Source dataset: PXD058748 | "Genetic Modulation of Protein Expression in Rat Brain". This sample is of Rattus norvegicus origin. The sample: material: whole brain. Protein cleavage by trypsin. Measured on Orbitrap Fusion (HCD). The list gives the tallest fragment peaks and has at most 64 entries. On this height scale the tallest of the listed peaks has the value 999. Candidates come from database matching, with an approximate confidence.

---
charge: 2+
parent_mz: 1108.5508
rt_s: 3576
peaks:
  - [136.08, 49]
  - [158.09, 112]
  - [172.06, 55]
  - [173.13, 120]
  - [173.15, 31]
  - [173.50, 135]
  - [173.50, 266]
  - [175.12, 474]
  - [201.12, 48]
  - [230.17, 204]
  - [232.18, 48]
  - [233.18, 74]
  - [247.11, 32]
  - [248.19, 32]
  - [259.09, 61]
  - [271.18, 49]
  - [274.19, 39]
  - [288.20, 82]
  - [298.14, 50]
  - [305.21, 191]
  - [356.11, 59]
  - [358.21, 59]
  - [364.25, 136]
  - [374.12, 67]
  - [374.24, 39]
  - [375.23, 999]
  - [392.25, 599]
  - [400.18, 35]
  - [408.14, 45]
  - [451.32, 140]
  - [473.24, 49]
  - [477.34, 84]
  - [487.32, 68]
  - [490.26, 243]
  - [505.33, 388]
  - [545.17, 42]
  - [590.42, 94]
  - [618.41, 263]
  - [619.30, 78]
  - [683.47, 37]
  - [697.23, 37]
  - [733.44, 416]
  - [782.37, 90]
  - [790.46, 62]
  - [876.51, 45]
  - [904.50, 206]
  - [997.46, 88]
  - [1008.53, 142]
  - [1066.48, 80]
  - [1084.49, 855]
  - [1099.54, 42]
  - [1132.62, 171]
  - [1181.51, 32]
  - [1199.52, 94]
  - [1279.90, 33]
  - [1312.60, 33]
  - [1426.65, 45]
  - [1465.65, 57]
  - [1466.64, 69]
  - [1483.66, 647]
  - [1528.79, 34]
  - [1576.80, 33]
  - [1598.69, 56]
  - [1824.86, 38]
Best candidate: [+304.2071]-SLLDGNIDSSQYEDSLR
Match confidence: 99%
Modified residues: a TMTpro tag on the N-terminus
Elemental formula: C87[13C]7H151N23[15N]2O36
Calculated monoisotopic mass: 2215.0929 Da
Error: -2.6 ppm
Explained intensity: 81%
Observed mass: 2215.087 Da
Order taken from the database: S10-Q11
Assigned peaks: 136.08 = imm Y, 158.09 = y1-NH3, 173.13 = int SL-CO, 175.12 = y1, 201.12 = int SL, 271.18 = y2-NH3, 288.20 = y2, 305.21 = tag ion, 358.21 = y3-NH3, 364.25 = a1, 375.23 = y3, 392.25 = b1, 400.18 = int LDGN, 408.14 = int YED, 473.24 = y4-NH3, 477.34 = a2, 487.32 = b2-H2O, 490.26 = y4, 505.33 = b2, 590.42 = a3, 618.41 = b3, 619.30 = y5, 733.44 = b4, 782.37 = y6, 790.46 = b5, 876.51 = a6, 904.50 = b6, 997.46 = y8, 1066.48 = y9-H2O, 1084.49 = y9, 1099.54 = prec-H2O(2+), 1132.62 = b8, 1181.51 = y10-H2O, 1199.52 = y10, 1312.60 = y11, 1426.65 = y12, 1465.65 = y13-H2O, 1466.64 = y13-NH3, 1483.66 = y13, 1598.69 = y14, 1824.86 = y16